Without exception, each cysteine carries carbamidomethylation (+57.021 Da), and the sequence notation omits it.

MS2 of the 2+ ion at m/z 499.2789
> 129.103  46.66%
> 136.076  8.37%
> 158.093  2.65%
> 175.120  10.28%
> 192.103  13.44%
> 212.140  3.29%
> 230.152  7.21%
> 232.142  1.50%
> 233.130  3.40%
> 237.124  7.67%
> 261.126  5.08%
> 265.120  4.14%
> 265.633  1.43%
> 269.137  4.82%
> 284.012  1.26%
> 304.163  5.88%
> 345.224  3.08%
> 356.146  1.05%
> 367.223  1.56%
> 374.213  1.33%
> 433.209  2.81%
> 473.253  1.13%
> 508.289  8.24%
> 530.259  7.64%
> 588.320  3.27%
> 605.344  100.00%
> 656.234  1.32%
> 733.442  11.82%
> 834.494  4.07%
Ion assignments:
| m/z | ion |
|---|---|
| 175.12 | y_1 +R |
| 232.14 | y_2 +G |
| 345.22 | y_3 +L |
| 508.29 | y_4 +Y |
| 605.34 | y_5 +P |
| 733.44 | y_6 +K |
| 367.22 | y_6++ |
| 834.49 | y_7 +T |
| 265.12 | b_2 +YT |
| 158.09 | y_1-NH3 |
| 588.32 | y_5-NH3 |
| 237.12 | a_2 |
| 212.14 | internal TK-H2O |
| 230.15 | internal TK |
| 233.13 | internal PY-CO |
| 261.13 | internal PY |
| 136.08 | immonium Y |
Candidates, best first:
1. YTKPYLGR, probability 0.99
Mods: none
Molecular formula: C47H72N12O12
Matched intensity: 68%
Bonds covered: 7 of 7
Source protein: Heterogeneous nuclear ribonucleoprotein L-like (HNRNPLL, Q8WVV9)
Protein positions: 259-266
Taxon: Homo sapiens
Neutral mass: 996.543 Da

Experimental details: The material is from Homo sapiens. The fragmentation method was HCD.